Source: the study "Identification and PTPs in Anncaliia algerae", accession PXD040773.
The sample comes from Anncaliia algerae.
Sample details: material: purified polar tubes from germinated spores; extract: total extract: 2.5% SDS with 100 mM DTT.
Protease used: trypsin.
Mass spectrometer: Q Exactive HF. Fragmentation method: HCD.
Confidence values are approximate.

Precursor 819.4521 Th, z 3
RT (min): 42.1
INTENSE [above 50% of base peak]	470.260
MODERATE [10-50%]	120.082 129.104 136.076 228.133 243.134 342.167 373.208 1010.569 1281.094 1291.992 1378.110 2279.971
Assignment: GGTLIEHDGILNLLEIAQVPPEK
Conf.: 60%
Close rivals: something else - 40%
Interpreted peaks: y4 (470.26), y3 (373.21), int LN (228.13), int IE (243.13), y9 (1010.57), y1-H2O (129.10)